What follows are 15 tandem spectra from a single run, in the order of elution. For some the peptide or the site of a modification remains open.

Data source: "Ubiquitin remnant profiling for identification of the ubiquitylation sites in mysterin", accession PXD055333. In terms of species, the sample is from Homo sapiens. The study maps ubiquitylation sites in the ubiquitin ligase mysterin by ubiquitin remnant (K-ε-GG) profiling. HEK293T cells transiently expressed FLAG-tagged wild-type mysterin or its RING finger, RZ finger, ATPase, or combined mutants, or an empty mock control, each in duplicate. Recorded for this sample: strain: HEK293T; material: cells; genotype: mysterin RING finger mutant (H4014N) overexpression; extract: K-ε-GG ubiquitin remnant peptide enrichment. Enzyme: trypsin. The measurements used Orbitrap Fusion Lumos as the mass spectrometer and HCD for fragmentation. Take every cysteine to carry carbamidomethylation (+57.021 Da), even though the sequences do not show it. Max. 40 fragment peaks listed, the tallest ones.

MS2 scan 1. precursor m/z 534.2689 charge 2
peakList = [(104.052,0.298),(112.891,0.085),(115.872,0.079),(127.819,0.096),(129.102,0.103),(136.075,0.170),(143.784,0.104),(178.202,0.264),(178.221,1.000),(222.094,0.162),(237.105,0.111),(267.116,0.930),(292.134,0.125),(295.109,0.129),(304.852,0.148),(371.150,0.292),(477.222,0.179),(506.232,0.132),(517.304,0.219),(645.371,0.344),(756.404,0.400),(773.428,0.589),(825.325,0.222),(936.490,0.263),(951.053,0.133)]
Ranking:
- MYQQK(+114.04)QK (confidence 0.85)
- MYQQKQK(+114.04) (confidence 0.10)
Calculated monoisotopic mass: 1066.5230 Da; Share of listed intensity explained: 52%; Taxon: Homo sapiens
Fragment annotation (best match): imm(M) 104.052; y1-H2O 129.102; imm(Y) 136.075; a2 267.116; b2 295.109; y3 517.304; y4 645.371; y5-NH3 756.404; y5 773.428; y6 936.490

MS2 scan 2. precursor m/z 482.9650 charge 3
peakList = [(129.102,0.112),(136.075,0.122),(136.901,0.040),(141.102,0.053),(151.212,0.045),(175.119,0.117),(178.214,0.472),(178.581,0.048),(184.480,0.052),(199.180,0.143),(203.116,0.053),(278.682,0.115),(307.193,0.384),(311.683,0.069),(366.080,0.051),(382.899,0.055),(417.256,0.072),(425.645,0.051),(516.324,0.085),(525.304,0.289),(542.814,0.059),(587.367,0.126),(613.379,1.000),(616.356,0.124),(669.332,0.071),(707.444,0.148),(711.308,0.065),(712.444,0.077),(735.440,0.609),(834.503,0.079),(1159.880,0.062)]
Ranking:
- KGPELPLVPVK(+114.04)R (confidence 0.99)
Calculated monoisotopic mass: 1445.8718 Da; Share of listed intensity explained: 60%; Taxon: Homo sapiens
Fragment annotation: y1 175.119; y4²⁺ 307.193; b6²⁺ 311.683; y2 417.256; y3 516.324; b5 525.304; y4 613.379; a7 707.444; y5 712.444; b7 735.440; b8 834.503

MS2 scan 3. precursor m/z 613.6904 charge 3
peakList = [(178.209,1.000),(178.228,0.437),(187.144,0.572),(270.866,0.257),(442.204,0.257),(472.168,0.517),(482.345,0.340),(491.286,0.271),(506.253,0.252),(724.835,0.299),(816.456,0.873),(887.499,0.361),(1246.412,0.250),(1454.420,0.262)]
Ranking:
- RLIVNK(+114.04)NAGETLLQR (confidence 0.60)
- another sequence or form (confidence 0.40)
Fragment annotation: b4 482.345; y7 816.456; y8 887.499

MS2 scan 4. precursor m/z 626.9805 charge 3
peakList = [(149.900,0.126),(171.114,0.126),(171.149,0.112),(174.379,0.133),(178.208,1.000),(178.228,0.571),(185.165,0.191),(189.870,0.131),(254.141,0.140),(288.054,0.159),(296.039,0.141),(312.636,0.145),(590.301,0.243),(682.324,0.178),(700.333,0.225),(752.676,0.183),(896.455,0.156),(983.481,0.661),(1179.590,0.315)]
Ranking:
- EPVICTPVSSGFEK(+114.04)SK (confidence 0.55)
- another sequence or form (confidence 0.45)
Fragment annotation: y10²⁺ 590.301; b6-H2O 682.324; b6 700.333; b8 896.455; b9 983.481; y10 1179.590

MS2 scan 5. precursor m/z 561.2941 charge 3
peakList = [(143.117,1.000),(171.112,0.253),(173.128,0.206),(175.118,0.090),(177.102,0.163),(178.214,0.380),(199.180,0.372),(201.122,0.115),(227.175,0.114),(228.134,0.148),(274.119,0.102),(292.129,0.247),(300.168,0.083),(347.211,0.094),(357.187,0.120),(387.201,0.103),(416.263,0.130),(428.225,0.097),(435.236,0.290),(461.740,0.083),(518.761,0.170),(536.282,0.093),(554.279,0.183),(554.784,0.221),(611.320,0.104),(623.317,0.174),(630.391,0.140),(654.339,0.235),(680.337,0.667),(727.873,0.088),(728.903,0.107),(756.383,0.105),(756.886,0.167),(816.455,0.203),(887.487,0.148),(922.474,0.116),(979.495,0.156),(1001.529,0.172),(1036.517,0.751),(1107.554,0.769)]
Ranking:
- GLGFSIAGGK(+114.04)GSTPYR (confidence 0.99)
Calculated monoisotopic mass: 1680.8584 Da; Share of listed intensity explained: 76%; Taxon: Homo sapiens
Fragment annotation: a2 143.117; b2 171.112; internal SI-CO 173.128; y1 175.118; internal SI 201.122; b3 228.134; internal GFS-H2O 274.119; internal GFS 292.129; internal GK(+114.04) 300.168; internal GGK(+114.04) 357.187; internal K(+114.04)GS 387.201; internal AGGK(+114.04) 428.225; y3 435.236; y7²⁺ 461.740; y9²⁺ 518.761; y4 536.282; y10²⁺ 554.279; y10²⁺ 13C 554.784; y5 623.317; y12²⁺ 654.339; y6 680.337; y13²⁺ 727.873; y14²⁺ 756.383; y14²⁺ 13C 756.886; y7 922.474; y8 979.495; y9 1036.517; y10 1107.554

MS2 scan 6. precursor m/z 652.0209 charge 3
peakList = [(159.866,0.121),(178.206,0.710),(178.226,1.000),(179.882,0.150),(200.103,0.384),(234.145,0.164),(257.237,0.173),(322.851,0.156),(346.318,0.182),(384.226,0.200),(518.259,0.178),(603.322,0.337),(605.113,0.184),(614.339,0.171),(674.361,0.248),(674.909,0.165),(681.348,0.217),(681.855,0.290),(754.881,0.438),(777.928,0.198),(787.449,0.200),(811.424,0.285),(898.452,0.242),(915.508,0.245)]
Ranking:
- SAK(+114.04)HRPEDVVQFLVSK (confidence 0.90)
Calculated monoisotopic mass: 1953.0432 Da; Share of listed intensity explained: 21%; Taxon: Homo sapiens
Fragment annotation: y2 234.145; b11²⁺ 681.348; b11²⁺ 13C 681.855; b12²⁺ 754.881; b13²⁺ 811.424

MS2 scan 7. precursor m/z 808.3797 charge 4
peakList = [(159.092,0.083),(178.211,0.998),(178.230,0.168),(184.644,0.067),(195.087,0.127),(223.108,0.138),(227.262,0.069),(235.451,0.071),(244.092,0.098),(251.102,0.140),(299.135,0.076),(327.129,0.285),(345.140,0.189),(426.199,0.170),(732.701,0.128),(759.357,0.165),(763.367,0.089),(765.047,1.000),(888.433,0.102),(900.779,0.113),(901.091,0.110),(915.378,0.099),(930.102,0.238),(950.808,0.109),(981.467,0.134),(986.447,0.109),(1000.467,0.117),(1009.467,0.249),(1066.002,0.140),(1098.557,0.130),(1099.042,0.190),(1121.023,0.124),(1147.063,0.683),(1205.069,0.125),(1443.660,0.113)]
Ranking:
- GDATVSYEDPPTAK(+114.04)AAVEWFDGKDFQGSK (confidence 0.60)
- another sequence or form (confidence 0.40)
Fragment annotation: imm(W) 159.092; internal SY-CO 223.108; b3 244.092; internal SY 251.102; b4-H2O 327.129; b4 345.140; b5-H2O 426.199; y19³⁺ 732.701; y20³⁺ 765.047; y9 981.467; y19²⁺ 1098.557; y20²⁺ 1147.063; y12 1443.660

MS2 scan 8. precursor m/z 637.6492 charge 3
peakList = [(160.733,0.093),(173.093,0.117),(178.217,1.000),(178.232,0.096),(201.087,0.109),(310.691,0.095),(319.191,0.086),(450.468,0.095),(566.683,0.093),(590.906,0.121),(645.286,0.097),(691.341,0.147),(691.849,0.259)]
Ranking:
- AEMVVPDFSELFK(+114.04)ER (confidence 0.60)
- another sequence or form (confidence 0.40)
Fragment annotation: a2 173.093; b2 201.087; y10²⁺ 691.341

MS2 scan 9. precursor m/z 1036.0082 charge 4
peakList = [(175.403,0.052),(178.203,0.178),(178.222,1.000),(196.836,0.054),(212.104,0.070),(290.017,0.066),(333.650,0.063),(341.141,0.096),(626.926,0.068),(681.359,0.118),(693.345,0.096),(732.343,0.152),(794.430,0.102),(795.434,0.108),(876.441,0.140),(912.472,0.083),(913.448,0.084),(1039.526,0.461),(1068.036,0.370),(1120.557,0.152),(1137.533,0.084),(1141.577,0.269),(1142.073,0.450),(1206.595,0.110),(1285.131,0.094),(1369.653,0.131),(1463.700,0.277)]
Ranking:
- INNPELLGQYMIDAGTEFGPGTAYGNALIKCGETQK(+114.04)R (confidence 0.40)
- INNPELLGQYMIDAGTEFGPGTAYGNALIK(+114.04)CGETQKR (confidence 0.15)
- another sequence or form (confidence 0.45)
Fragment annotation (best match): internal GPG 212.104; b6 681.359; y18³⁺ 693.345; b7 794.430; y14²⁺ 876.441; y18²⁺ 1039.526; y19²⁺ 1068.036; y8 1120.557; y20²⁺ 1141.577; y20²⁺ 13C 1142.073; y23²⁺ 1285.131; y25-NH3²⁺ 1369.653

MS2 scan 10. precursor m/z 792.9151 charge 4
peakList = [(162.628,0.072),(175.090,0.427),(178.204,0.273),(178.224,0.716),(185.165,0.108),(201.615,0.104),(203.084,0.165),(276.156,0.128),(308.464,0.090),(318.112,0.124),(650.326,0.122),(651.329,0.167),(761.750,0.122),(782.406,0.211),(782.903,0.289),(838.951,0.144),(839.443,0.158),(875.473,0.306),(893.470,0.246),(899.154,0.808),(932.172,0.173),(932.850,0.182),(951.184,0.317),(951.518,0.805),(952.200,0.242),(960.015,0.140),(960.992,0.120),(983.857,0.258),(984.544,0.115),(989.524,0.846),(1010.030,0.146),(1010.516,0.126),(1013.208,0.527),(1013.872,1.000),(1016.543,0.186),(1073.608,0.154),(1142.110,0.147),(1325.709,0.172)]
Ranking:
- MADGVANVEHILK(+114.04)IGYLNDRVDELLEK (confidence 0.90)
Calculated monoisotopic mass: 3167.6285 Da; Share of listed intensity explained: 58%; Taxon: Homo sapiens
Fragment annotation: a2 175.090; b2 203.084; y2 276.156; b3 318.112; y13²⁺ 782.406; y13²⁺ 13C 782.903; y14²⁺ 838.951; y21³⁺ 875.473; y22³⁺ 899.154; y23³⁺ 932.172; y24³⁺ 951.184; y24³⁺ 13C 951.518; y15²⁺ 960.015; b17-H2O²⁺ 960.992; y8-NH3 984.544; y25³⁺ 989.524; y26³⁺ 1013.208; y16²⁺ 1016.543; y11-H2O 1325.709

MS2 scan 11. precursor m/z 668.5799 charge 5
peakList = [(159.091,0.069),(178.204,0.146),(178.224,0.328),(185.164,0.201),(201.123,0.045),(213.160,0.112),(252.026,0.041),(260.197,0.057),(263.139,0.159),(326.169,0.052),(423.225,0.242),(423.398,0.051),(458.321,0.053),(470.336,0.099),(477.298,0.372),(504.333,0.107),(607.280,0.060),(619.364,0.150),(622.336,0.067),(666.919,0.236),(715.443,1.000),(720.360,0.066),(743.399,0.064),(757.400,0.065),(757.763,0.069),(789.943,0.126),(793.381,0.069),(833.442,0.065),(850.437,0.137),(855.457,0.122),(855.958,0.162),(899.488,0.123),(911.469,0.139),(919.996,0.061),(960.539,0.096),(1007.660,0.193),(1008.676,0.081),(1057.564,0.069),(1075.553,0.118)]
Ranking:
- LVAEK(+114.04)MIWWANKDPLPPLDPQAIKPILK (confidence 0.65)
- LVAEKMIWWANK(+114.04)DPLPPLDPQAIKPILK (confidence 0.25)
Taxon: Homo sapiens
Fragment annotation (best match): imm(W) 159.091; a2 185.164; b2 213.160; y2 260.197; internal DPL 326.169; internal DPLP 423.225; y4 470.336; y13³⁺ 477.298; y9²⁺ 504.333; y12²⁺ 666.919; y13²⁺ 715.443; b11-NH3²⁺ 720.360; b13²⁺ 850.437; y9 1007.660

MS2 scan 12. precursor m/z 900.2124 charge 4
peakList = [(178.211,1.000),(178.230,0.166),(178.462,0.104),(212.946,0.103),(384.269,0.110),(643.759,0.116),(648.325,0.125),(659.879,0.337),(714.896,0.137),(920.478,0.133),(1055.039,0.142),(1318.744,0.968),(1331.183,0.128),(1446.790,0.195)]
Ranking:
- LVQTYSVFPNQDEMSDVVVQPYNSLLTLK(+114.04)R (confidence 0.60)
- another sequence or form (confidence 0.40)
Fragment annotation: y10²⁺ 659.879; y11-H2O²⁺ 714.896; b8-H2O 920.478; y10 1318.744; y11 1446.790

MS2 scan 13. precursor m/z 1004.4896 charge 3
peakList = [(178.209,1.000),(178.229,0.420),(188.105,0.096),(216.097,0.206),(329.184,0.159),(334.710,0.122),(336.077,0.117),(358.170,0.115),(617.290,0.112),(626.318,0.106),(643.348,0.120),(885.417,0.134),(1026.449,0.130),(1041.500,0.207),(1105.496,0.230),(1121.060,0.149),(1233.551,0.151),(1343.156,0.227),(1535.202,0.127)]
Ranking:
- NTLFNLSNFLDK(+114.04)SGLQGYDM(+15.99)STFIR (confidence 0.60)
- another sequence or form (confidence 0.40)
Fragment annotation: a2 188.105; b2 216.097; b3 329.184; y10²⁺ 617.290; y7 885.417; y9-CH4SO 1041.500; y9 1105.496; y10 1233.551

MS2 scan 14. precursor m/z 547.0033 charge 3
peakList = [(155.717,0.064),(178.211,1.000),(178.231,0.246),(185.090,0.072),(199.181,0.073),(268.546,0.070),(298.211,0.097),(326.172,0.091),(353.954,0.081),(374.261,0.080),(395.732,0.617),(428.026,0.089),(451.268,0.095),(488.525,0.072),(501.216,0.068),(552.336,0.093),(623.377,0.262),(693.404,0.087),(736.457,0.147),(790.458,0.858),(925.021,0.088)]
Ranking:
- DPLLLAIIPK(+114.04)YLR (confidence 0.99)
Calculated monoisotopic mass: 1637.9869 Da; Share of listed intensity explained: 56%; Taxon: Homo sapiens
Fragment annotation: a2 185.090; internal LLA 298.211; b3 326.172; y5²⁺ 395.732; y3 451.268; b5 552.336; b6 623.377; y4 693.404; b7 736.457; y5 790.458

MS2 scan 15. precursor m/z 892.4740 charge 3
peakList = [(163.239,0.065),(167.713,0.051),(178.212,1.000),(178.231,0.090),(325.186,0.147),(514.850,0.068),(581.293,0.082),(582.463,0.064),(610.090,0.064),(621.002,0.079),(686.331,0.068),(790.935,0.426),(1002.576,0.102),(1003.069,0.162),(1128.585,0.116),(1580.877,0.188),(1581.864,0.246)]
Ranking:
- (-17.03)-QLSSCLPNIVPK(+114.04)LTEVLTDSHVK (confidence 0.60)
- another sequence or form (confidence 0.40)
Fragment annotation: internal LPN 325.186; y13²⁺ 790.935; y17²⁺ 1002.576; y17²⁺ 13C 1003.069; y10 1128.585; y13 1580.877